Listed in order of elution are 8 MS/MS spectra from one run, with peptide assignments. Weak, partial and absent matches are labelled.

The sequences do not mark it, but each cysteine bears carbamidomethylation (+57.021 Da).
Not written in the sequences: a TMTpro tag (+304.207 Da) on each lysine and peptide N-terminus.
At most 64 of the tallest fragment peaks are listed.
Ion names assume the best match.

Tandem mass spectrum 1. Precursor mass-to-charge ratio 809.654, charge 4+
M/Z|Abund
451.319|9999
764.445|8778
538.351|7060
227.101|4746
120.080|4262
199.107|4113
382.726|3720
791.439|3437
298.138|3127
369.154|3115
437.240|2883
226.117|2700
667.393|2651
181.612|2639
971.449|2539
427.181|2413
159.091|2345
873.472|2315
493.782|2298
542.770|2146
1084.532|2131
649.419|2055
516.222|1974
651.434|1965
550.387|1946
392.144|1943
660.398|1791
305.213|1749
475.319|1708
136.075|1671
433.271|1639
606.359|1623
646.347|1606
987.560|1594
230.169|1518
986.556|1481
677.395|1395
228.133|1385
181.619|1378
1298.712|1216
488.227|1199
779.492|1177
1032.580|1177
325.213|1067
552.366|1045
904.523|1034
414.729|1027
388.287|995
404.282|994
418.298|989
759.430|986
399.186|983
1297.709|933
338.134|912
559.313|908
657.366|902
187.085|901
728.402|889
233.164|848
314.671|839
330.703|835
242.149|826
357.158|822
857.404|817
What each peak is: 451.32 [y(1) +K] | 538.35 [y(2) +S] | 667.39 [y(3) +E] | 764.45 [y(4) +P] | 382.73 [y(4) 2+] | 433.27 [b(1) +Q] | 857.40 [b(5)] | 971.45 [b(6) +N] | 1084.53 [b(7) +L] | 559.31 [b(3)-H3PO4] | 646.35 [b(4)-H3PO4] | 759.43 [b(5)-H3PO4] | 873.47 [b(6)-H3PO4] | 986.56 [b(7)-H3PO4] | 298.14 [int(PEA)] | 392.14 [int(FED)] | 427.18 [int(EPEA)] | 120.08 [imm F] | 305.21 [intact tag] | 987.56 [b(7)-H3PO4 13C]
Top candidate: QGS[+79.9663]SLNLFEDVQITEPEAEPESK (confidence 0.75); else QGSS[+79.9663]LNLFEDVQITEPEAEPESK (confidence 0.15)

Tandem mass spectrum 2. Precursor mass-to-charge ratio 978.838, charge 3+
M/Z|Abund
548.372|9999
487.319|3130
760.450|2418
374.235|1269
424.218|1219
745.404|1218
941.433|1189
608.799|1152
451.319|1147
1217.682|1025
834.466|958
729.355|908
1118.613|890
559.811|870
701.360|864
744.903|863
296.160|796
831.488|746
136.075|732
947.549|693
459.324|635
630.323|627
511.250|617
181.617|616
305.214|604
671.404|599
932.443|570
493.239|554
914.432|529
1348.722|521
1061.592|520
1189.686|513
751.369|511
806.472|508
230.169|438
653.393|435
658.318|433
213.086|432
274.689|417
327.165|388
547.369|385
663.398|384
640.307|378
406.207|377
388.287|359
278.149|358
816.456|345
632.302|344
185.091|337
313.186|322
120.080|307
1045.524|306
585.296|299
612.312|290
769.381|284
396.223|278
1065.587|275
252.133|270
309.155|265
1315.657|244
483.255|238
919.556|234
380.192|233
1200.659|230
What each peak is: 451.32 [y(1) +K] | 548.37 [y(2) +P] | 274.69 [y(2) 2+] | 663.40 [y(3) +D] | 760.45 [y(4) +P] | 831.49 [y(5) +A] | 1065.59 [y(7) +SF] | 744.90 [y(11) 2+] | 585.30 [b(2) +S[+79.9663]L] | 769.38 [b(4) +PS] | 932.44 [b(5) +Y] | 1045.52 [b(6) +L] | 1315.66 [b(9) +NGV] | 487.32 [b(2)-H3PO4] | 671.40 [b(4)-H3PO4] | 751.37 [b(4)-H2O] | 834.47 [b(5)-H3PO4] | 914.43 [b(5)-H2O] | 947.55 [b(6)-H3PO4] | 1061.59 [b(7)-H3PO4] | 1118.61 [b(8)-H3PO4] | 1217.68 [b(9)-H3PO4] | 1348.72 [b(10)-H3PO4] | 185.09 [int(PS)] | 213.09 [int(PD)] | 278.15 [int(PPT-H2O)] | 296.16 [int(PPT)] | 309.16 [int(PTQ-H2O)] | 327.17 [int(PTQ)] | 424.22 [int(PPTQ)] | 511.25 [int(PPTQS)] | 632.30 [int(PSYLNG)] | 658.32 [int(PPTQSF)] | 120.08 [imm F] | 136.08 [imm Y] | 305.21 [intact tag] | 745.40 [y(11) 2+ 13C]
Top candidate: S[+79.9663]LPSYLNGVMPPTQSFAPDPK (confidence 0.99)
Matched intensity: 71%
Bond coverage: 12 of 20
Stretches of unproven order: S1-L2, P3-S4, N7-V9, P11-Q14, S15-F16

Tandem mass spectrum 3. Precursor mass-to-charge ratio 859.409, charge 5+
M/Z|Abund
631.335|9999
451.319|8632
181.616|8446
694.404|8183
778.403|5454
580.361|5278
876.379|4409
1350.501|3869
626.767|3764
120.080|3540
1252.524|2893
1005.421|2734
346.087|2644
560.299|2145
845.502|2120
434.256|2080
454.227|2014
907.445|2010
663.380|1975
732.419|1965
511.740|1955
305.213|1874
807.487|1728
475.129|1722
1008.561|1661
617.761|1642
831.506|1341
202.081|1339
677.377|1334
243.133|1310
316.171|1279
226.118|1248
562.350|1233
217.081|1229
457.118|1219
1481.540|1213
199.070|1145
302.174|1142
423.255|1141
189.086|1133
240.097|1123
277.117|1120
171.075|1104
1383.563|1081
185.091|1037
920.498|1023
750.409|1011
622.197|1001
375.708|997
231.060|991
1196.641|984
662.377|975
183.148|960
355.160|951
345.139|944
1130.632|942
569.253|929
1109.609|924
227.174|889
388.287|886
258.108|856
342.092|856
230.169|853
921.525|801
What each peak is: 451.32 [y(1) +K] | 580.36 [y(2) +E] | 694.40 [y(3) +N] | 807.49 [y(4) +L] | 921.53 [y(5) +N] | 1008.56 [y(6) +S] | 1109.61 [y(7) +T] | 1196.64 [y(8) +S] | 434.26 [b(1) +E] | 876.38 [b(5)] | 1005.42 [b(6) +E] | 1350.50 [b(9) +DDD] | 1481.54 [b(10) +M] | 562.35 [y(2)-H2O] | 677.38 [y(3)-NH3] | 560.30 [b(3)-H3PO4] | 631.34 [b(4)-H3PO4] | 778.40 [b(5)-H3PO4] | 907.45 [b(6)-H3PO4] | 1252.52 [b(9)-H3PO4] | 1383.56 [b(10)-H3PO4] | 171.08 [int(ST-H2O)] | 189.09 [int(ST)] | 199.07 [int(ES-H2O)] | 202.08 [int(SN)] | 217.08 [int(ES)] | 227.17 [int(LL)] | 231.06 [int(DD)] | 240.10 [int(EQ-H2O)] | 243.13 [int(LE)] | 258.11 [int(EQ)] | 277.12 [int(FE)] | 345.14 [int(SEQ)] | 346.09 [int(DDD)] | 475.13 [int(EDDD)] | 120.08 [imm F] | 305.21 [intact tag]
Top candidate: EGS[+79.9663]AFEDDDMLVSTTTSNLLLESEQSTSNLNEK (confidence 0.90)
Matched intensity: 68%
Bond coverage: 13 of 32
Stretches of unproven order: G2-F5, L11-Q25

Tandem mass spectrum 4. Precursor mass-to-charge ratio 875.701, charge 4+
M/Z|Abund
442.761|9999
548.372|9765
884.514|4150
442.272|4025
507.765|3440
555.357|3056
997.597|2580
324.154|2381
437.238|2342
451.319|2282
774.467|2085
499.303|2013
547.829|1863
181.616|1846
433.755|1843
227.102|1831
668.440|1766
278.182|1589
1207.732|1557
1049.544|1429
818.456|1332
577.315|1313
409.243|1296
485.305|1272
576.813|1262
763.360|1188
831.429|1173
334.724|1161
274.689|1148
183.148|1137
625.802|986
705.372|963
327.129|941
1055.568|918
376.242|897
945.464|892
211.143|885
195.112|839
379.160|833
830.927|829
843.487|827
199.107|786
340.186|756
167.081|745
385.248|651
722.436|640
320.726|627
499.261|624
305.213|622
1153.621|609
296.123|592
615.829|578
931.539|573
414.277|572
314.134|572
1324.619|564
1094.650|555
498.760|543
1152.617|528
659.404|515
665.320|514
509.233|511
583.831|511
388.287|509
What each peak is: 451.32 [y(1) +K] | 548.37 [y(2) +P] | 274.69 [y(2) 2+] | 774.47 [y(4) +PE] | 625.80 [y(8) 2+] | 442.27 [b(1) +H] | 555.36 [b(2) +L] | 278.18 [b(2) 2+] | 668.44 [b(3) +L] | 334.72 [b(3) 2+] | 385.25 [b(4) 2+ +T] | 884.51 [b(5) +D] | 442.76 [b(5) 2+] | 997.60 [b(6) +L] | 499.30 [b(6) 2+] | 1094.65 [b(7) +P] | 547.83 [b(7) 2+] | 1207.73 [b(8) +L] | 659.40 [y(3)-H2O] | 843.49 [y(5)-H3PO4] | 1055.57 [y(7)-H3PO4] | 1152.62 [y(8)-H3PO4] | 576.81 [y(8)-H3PO4 2+] | 376.24 [b(4)-H2O 2+] | 433.76 [b(5)-H2O 2+] | 414.28 [a(1)] | 183.15 [int(LP-CO)] | 195.11 [int(PP)] | 199.11 [int(PE-CO)] | 211.14 [int(LP)] | 227.10 [int(PE)] | 324.15 [int(PPE)] | 327.13 [int(PGGD)] | 340.19 [int(PEL)] | 437.24 [int(LPPE)] | 305.21 [intact tag] | 577.32 [y(8)-H3PO4 2+ 13C] | 1153.62 [y(8)-H3PO4 13C]
Top candidate: HLLTDLPLPPELPGGDLS[+79.9663]PPDS[+79.9663]PEPK (confidence 0.99)
Matched intensity: 75%
Bond coverage: 12 of 25
Stretches of unproven order: P9-S18, P19-S22, P23-E24

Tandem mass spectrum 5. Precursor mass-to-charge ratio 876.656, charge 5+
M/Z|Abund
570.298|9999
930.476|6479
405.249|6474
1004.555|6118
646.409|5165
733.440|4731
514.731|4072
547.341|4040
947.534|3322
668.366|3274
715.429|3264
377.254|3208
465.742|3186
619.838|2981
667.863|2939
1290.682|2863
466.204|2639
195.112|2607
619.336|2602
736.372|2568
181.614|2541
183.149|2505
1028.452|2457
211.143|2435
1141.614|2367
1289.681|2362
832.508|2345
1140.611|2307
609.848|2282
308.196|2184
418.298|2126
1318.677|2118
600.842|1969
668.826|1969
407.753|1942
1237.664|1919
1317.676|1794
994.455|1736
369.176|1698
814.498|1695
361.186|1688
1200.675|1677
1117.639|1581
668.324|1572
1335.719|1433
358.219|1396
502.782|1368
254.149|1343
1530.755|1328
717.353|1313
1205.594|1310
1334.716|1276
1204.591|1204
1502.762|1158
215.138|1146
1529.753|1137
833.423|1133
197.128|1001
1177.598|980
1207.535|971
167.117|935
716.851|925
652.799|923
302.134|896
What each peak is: 570.30 [y(6)] | 466.20 [y(9) 2+ +PPS[+79.9663]] | 1028.45 [y(10) +P] | 514.73 [y(10) 2+] | 668.32 [y(13) 2+ +PPL] | 716.85 [y(14) 2+ +P] | 418.30 [b(1) +L] | 547.34 [b(2) +E] | 646.41 [b(3) +V] | 733.44 [b(4) +S] | 832.51 [b(5) +V] | 947.53 [b(6) +D] | 1004.56 [b(7) +G] | 1117.64 [b(8) +L] | 736.37 [y(8)-H3PO4] | 833.42 [y(9)-H3PO4] | 930.48 [y(10)-H3PO4] | 465.74 [y(10)-H3PO4 2+] | 1140.61 [y(12)-H3PO4] | 1237.66 [y(13)-H3PO4] | 619.34 [y(13)-H3PO4 2+] | 1334.72 [y(14)-H3PO4] | 667.86 [y(14)-H3PO4 2+] | 715.43 [b(4)-H2O] | 814.50 [b(5)-H2O] | 1200.68 [b(9)-H2O] | 167.12 [int(PP-CO)] | 183.15 [int(PL-CO)] | 195.11 [int(PP)] | 197.13 [int(LT-H2O)] | 211.14 [int(PL)] | 215.14 [int(LT)] | 302.13 [int(SVD)] | 308.20 [int(LPP)] | 405.25 [int(LPPP)] | 619.84 [y(13)-H3PO4 2+ 13C] | 668.37 [y(14)-H3PO4 2+ 13C] | 668.83 [y(13) 2+ 13C] | 717.35 [y(14) 2+ 13C] | 1141.61 [y(12)-H3PO4 13C] | 1335.72 [y(14)-H3PO4 13C]
Top candidate: LEVSVDGLTLSPDPEERPGAEGAPLLPPPLPPPS[+79.9663]PPGSGR (confidence 0.90)
Matched intensity: 75%
Bond coverage: 13 of 39
Stretches of unproven order: T9-L26, P28-L30, P32-S34, P35-R40

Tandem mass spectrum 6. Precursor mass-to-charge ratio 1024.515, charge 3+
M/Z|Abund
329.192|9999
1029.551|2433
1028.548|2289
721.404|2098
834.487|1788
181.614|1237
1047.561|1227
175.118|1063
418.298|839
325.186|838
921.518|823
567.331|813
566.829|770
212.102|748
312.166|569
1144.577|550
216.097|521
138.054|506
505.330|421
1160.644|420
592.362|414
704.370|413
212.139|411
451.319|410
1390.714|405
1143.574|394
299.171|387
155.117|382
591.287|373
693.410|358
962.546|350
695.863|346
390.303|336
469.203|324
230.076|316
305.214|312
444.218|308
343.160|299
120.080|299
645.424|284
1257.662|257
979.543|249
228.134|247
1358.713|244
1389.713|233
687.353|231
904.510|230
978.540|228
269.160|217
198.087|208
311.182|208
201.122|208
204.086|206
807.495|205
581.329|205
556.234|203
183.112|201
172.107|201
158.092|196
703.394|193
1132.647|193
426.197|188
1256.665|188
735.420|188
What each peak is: 175.12 [y(1) +R] | 329.19 [y(3) +PG] | 444.22 [y(4) +D] | 591.29 [y(5) +F] | 704.37 [y(6) +L] | 1028.55 [y(9) +PNL] | 1143.57 [y(10) +D] | 1256.67 [y(11) +L] | 418.30 [b(1) +L] | 505.33 [b(2) +S] | 592.36 [b(3) +S] | 721.40 [b(4) +E] | 834.49 [b(5) +L] | 921.52 [b(6) +S] | 978.54 [b(7) +G] | 158.09 [y(1)-NH3] | 311.18 [y(3)-H2O] | 312.17 [y(3)-NH3] | 703.39 [b(4)-H2O] | 1047.56 [b(8)-H3PO4] | 1160.64 [b(9)-H3PO4] | 1389.71 [b(11)-H3PO4] | 390.30 [a(1)] | 693.41 [a(4)] | 183.11 [int(LS-H2O)] | 198.09 [int(NT-H2O)] | 201.12 [int(LS)] | 212.10 [int(PN)] | 216.10 [int(NT)] | 228.13 [int(IN)] | 230.08 [int(ND)] | 325.19 [int(PNL)] | 343.16 [int(IND)] | 120.08 [imm F] | 305.21 [intact tag] | 979.54 [b(7) 13C] | 1029.55 [y(9) 13C] | 1144.58 [y(10) 13C] | 1257.66 [y(11) 13C]
Top candidate: LSSELSGS[+79.9663]INDLNTLDPNLLFDPGR (confidence 0.95)
Matched intensity: 78%
Bond coverage: 15 of 24
Stretches of unproven order: S8-T14, P17-L19, P23-G24

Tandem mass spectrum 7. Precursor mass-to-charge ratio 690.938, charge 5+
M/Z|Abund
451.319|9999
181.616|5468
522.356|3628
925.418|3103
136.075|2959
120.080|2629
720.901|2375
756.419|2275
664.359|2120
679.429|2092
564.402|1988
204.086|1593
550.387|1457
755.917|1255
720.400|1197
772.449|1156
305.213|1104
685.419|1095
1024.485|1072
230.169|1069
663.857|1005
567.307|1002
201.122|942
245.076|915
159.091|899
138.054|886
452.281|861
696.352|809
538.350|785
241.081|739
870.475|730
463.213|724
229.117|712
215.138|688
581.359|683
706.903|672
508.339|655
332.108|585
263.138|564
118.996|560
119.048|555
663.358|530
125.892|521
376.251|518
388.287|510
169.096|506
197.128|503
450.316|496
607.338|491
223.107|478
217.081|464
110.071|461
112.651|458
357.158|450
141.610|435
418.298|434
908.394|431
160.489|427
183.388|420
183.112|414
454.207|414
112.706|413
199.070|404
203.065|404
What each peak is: 451.32 [y(1) +K] | 522.36 [y(2) +A] | 685.42 [y(3) +Y] | 772.45 [y(4) +S] | 452.28 [b(1) +F] | 567.31 [b(2) +D] | 696.35 [b(3) +E] | 925.42 [b(5) +ND] | 1024.49 [b(6) +V] | 908.39 [b(5)-NH3] | 332.11 [int(ESD)] | 120.08 [imm F] | 136.08 [imm Y] | 305.21 [intact tag]
Top candidate: FDENDVITCFANFESDEVELSYAK (confidence 0.90)
Matched intensity: 40%
Bond coverage: 9 of 23
Stretches of unproven order: N4-D5, I7-L20

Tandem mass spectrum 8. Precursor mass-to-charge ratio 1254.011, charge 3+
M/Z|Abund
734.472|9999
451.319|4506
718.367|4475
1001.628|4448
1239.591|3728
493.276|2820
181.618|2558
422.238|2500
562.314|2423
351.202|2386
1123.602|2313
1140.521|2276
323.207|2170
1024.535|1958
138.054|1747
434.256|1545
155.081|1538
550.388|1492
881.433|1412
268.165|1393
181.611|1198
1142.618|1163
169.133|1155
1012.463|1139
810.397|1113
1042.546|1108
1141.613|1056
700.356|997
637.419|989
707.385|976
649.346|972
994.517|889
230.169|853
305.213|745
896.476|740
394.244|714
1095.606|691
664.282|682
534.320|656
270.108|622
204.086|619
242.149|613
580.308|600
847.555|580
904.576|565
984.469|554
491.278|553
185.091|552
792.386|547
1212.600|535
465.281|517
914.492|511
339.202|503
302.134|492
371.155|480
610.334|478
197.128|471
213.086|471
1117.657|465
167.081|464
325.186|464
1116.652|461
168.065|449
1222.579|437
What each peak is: 451.32 [y(1) +K] | 550.39 [y(2) +V] | 637.42 [y(3) +S] | 734.47 [y(4) +P] | 847.56 [y(5) +L] | 904.58 [y(6) +G] | 1001.63 [y(7) +P] | 1116.65 [y(8) +D] | 434.26 [b(1) +E] | 491.28 [b(2) +G] | 562.31 [b(3) +A] | 649.35 [b(4) +S] | 1012.46 [b(7) +S[+79.9663]PV] | 1140.52 [b(8) +Q] | 1239.59 [b(9) +V] | 718.37 [b(5)-H3PO4] | 914.49 [b(7)-H3PO4] | 1042.55 [b(8)-H3PO4] | 1141.61 [b(9)-H3PO4] | 534.32 [a(3)] | 984.47 [a(7)] | 155.08 [int(PG)] | 167.08 [int(PS-H2O)] | 169.13 [int(PV-CO)] | 185.09 [int(PS)] | 197.13 [int(PV)] | 213.09 [int(DP)] | 242.15 [int(LQ)] | 268.17 [int(PVA)] | 270.11 [int(DPG)] | 302.13 [int(TEA)] | 325.19 [int(PVQ)] | 339.20 [int(PVAA)] | 351.20 [int(VPGP)] | 422.24 [int(PGPVA)] | 493.28 [int(PGPVAA)] | 305.21 [intact tag] | 1117.66 [y(8) 13C] | 1142.62 [b(9)-H3PO4 13C]
Top candidate: EGASS[+79.9663]PVQVPGPVAASTEALLQAVDPGLPSVK (confidence 0.95)
Matched intensity: 71%
Bond coverage: 15 of 31
Stretches of unproven order: S5-V7, P10-V24

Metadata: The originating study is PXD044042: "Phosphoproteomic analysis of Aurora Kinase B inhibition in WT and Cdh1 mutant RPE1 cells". The sample is from Homo sapiens. Experimental condition: strain: RPE1; material: cells; tmt mix: wild type and Cdh1 mutant, barasertib and untreated. The enzyme used for digestion was trypsin. Instrument: Orbitrap Eclipse; fragmentation: HCD.